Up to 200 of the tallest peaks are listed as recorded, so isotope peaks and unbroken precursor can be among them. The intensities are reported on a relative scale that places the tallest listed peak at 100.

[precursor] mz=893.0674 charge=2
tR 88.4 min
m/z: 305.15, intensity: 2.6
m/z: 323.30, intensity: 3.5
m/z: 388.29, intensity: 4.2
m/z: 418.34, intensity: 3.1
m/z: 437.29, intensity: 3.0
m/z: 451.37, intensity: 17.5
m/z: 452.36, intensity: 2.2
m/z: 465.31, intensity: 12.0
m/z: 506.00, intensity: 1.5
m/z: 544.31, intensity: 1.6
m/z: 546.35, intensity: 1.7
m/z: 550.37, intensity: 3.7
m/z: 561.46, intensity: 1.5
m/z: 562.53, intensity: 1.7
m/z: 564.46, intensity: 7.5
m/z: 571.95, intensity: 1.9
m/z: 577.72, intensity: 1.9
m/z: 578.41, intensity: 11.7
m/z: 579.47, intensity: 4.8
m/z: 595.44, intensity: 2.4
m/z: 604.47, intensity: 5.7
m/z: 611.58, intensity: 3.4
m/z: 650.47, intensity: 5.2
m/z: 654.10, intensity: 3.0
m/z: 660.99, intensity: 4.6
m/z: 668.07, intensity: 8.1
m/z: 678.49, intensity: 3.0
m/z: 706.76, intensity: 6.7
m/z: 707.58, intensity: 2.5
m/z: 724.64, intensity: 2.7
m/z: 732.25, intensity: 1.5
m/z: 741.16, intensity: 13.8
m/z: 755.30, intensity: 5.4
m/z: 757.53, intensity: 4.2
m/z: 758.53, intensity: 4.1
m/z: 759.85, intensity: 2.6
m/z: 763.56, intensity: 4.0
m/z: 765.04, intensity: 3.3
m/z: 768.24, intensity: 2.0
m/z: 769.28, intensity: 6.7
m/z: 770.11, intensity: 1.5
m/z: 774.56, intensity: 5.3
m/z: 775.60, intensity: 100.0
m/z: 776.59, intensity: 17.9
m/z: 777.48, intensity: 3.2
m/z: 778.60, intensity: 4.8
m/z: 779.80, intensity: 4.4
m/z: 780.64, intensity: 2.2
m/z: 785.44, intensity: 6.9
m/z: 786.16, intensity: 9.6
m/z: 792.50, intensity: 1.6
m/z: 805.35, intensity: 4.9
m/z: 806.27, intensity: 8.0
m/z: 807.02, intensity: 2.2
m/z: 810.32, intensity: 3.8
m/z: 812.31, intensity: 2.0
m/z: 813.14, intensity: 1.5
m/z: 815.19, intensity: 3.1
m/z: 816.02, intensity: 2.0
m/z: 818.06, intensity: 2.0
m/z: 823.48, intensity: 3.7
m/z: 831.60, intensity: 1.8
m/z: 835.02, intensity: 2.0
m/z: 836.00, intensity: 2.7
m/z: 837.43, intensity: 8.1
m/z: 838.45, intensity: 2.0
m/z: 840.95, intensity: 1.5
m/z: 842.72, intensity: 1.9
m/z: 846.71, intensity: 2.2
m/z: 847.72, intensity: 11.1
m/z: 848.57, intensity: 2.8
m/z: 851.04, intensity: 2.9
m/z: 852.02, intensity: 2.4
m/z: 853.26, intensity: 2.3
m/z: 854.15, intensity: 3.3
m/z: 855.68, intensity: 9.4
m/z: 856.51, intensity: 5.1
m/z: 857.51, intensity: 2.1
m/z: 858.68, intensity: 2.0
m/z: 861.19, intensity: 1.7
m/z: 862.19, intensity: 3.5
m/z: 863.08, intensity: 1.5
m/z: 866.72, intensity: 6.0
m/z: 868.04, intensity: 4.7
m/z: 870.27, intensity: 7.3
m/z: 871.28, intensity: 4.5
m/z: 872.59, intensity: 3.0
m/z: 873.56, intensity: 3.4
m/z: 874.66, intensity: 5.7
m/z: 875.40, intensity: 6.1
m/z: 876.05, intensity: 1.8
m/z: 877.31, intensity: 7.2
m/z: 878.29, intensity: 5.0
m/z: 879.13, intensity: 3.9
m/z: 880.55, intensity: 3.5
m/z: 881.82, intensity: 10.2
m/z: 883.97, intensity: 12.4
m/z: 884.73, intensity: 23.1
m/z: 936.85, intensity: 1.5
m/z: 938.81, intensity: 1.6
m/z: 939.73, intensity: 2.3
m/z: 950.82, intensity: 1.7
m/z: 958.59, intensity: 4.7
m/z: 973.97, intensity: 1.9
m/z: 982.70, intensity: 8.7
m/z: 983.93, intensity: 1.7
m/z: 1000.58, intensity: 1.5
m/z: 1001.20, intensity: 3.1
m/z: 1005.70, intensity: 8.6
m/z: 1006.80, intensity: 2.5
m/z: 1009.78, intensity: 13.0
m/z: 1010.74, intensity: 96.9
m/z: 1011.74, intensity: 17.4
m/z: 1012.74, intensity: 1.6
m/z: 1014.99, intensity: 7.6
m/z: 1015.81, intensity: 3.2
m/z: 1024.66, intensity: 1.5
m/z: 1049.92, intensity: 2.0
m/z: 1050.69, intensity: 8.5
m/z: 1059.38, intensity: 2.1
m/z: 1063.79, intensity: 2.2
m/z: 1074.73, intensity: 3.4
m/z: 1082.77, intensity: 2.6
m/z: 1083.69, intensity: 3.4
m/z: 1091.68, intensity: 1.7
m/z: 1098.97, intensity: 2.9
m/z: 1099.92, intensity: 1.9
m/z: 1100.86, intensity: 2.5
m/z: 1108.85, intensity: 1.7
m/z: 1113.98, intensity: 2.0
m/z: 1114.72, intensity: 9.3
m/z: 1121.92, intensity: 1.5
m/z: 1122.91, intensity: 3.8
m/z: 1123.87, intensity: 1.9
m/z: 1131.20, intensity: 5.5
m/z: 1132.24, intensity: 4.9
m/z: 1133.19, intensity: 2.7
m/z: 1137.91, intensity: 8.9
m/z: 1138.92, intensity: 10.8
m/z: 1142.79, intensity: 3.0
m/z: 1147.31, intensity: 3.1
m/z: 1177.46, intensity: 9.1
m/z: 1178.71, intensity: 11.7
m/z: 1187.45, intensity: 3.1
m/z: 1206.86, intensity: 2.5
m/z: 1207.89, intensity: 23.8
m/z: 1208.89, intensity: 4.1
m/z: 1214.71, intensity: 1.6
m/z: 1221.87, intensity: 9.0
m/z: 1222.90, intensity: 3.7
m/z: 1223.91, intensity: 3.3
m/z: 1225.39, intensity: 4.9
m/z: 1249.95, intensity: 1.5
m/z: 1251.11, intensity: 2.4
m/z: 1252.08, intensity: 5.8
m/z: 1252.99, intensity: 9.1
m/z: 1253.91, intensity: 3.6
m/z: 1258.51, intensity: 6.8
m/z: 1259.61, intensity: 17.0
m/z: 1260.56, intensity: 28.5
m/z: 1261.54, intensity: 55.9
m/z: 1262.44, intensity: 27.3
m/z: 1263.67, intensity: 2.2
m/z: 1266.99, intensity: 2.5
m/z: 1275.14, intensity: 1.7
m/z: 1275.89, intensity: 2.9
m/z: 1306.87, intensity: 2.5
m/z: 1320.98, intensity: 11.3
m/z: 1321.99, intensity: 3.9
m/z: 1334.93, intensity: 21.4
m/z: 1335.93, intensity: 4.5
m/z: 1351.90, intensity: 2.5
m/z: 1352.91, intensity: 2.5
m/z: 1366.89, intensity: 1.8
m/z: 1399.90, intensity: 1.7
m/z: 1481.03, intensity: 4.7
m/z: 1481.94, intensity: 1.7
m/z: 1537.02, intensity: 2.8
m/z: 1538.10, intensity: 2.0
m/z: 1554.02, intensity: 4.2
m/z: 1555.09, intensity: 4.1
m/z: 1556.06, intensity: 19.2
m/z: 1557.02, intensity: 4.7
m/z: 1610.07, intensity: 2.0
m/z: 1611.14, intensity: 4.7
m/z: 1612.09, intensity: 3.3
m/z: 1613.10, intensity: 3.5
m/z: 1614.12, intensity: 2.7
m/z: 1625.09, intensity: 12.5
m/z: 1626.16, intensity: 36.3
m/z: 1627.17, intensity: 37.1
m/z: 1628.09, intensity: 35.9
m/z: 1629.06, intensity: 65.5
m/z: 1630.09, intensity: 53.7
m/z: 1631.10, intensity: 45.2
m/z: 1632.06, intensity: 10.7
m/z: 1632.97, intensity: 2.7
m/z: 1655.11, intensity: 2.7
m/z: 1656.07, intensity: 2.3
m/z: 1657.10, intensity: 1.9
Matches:
* [TMTpro]-C[Carbamidomethyl]IK[TMTpro]PNLK[TMTpro] (prob. 0.80)
Identified fragments: 451.37 is y1+ +K[TMTpro]; 564.46 is y2+ +L; 678.49 is y3+ +N; 775.60 is y4+ +P; 1207.89 is y5+ +K[TMTpro]; 1320.98 is y6+ +I; 465.31 is b1+ +[TMTpro]-C[Carbamidomethyl]; 578.41 is b2+ +I; 1010.74 is b3+ +K[TMTpro]; 1221.87 is b5+ +PN; 1334.93 is b6+ +L; 668.07 is b6++; 437.29 is a1+; 550.37 is a2+; 982.70 is a3+; 883.97 is precursor-H2O++; 452.36 is y1+ isotope; 579.47 is b2+ isotope; 776.59 is y4+ isotope; 1011.74 is b3+ isotope; 1208.89 is y5+ isotope; 1222.90 is b5+ isotope; 1321.99 is y6+ isotope; 1335.93 is b6+ isotope

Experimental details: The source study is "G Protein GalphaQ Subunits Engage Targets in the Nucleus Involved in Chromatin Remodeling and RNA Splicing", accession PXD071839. Biological source: Homo sapiens. Conditions of this sample: strain: HEK293A; material: cells; extract: streptavidin pulldown of biotinylated proteins; multiplexed conditions: Galphaq(Q209L)-TurboID, Galphaq(wild type)-TurboID, TurboID-CaaX control. Proteolytic enzyme: trypsin. Spectra were acquired by CID fragmentation; the instrument was Orbitrap Fusion. Fragment masses are of low resolution, good to about 0.5 m/z.